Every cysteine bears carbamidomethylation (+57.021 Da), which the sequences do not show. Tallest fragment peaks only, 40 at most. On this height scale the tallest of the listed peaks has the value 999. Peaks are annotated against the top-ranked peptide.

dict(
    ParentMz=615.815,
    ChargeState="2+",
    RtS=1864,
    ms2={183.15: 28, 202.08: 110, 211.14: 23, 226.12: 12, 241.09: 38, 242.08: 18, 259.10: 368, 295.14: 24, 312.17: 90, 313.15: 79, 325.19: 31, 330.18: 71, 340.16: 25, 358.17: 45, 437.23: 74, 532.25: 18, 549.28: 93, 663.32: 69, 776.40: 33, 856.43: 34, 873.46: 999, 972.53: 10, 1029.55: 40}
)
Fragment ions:
| m/z | ion |
|---|---|
| 549.28 | y4 |
| 663.32 | y5 +N |
| 776.40 | y6 +L |
| 873.46 | y7 +P |
| 437.23 | y7^2 |
| 972.53 | y8 +V |
| 1029.55 | y9 +G |
| 202.08 | b2 +SN |
| 259.10 | b3 +G |
| 358.17 | b4 +V |
| 532.25 | y4-NH3 |
| 856.43 | y7-NH3 |
| 241.09 | b3-H2O |
| 242.08 | b3-NH3 |
| 340.16 | b4-H2O |
| 330.18 | a4 |
| 183.15 | internal-PL-CO |
| 211.14 | internal-PL |
| 325.19 | internal-PLN |
First choice: SNGVPLNPYNR [0.99]
Modified residues: none; Calculated mass: 1229.6153 Da; Cleavages seen: 6 of 10; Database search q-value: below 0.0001; Protein: NADH-ubiquinone oxidoreductase-like protein (CTHT_0063510, G0SEF0); Species: Chaetomium thermophilum; Order not fixed by the main ion series: S1-N2, P8-R11

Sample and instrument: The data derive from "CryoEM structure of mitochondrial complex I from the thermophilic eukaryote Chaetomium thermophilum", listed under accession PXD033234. Origin (species): Thermochaetoides thermophila. Sample details: material: purified mitochondrial complex I. Cleaved with trypsin. Mass spectrometer: Orbitrap Fusion Lumos. Fragmentation method: HCD.